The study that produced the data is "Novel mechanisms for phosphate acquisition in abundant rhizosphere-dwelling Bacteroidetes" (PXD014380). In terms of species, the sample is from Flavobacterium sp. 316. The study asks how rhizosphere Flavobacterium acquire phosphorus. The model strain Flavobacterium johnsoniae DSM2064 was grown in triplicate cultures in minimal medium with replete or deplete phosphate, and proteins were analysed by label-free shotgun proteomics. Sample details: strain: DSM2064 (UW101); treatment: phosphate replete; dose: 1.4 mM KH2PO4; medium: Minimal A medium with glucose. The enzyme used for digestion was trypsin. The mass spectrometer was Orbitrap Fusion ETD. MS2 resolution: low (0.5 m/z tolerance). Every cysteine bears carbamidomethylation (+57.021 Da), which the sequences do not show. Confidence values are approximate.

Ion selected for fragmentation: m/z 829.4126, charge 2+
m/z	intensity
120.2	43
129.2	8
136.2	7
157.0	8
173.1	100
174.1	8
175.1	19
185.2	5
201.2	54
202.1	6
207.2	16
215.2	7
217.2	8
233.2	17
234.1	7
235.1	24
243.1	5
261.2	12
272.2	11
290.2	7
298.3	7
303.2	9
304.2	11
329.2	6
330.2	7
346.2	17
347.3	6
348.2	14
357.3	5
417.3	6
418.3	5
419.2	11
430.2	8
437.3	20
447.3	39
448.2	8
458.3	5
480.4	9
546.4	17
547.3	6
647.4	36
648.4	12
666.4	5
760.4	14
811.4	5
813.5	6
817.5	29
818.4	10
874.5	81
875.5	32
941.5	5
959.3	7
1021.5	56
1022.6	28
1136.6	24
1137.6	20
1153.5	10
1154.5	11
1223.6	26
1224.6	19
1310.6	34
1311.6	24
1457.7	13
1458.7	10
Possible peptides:
1) SIFSSDFGGLTVTGNR, 0.99
Modifications: none | Chemical formula: C72H112N20O25 | Precursor error: -0.1 ppm | Matched intensity: 76% | Bond coverage: 13 of 15 | Precursor neutral mass: 1656.811 Da
Fragment assignments:
imm F	120.2
y1-H2O	157.0
a2	173.1
y1	175.1
b2	201.2
y2-NH3	272.2
y3-NH3	329.2
b3-H2O	330.2
y3	346.2
b3	348.2
b4-H2O	417.3
y4-NH3	430.2
y4	447.3
y4 isotope	448.2
y5	546.4
y5 isotope	547.3
y6	647.4
y6 isotope	648.4
y7	760.4
a8	813.5
y8	817.5
y8 isotope	818.4
y9	874.5
y9 isotope	875.5
y10	1021.5
y10 isotope	1022.6
y11	1136.6
y11 isotope	1137.6
y12	1223.6
y12 isotope	1224.6
y13	1310.6
y13 isotope	1311.6
y14	1457.7
y14 isotope	1458.7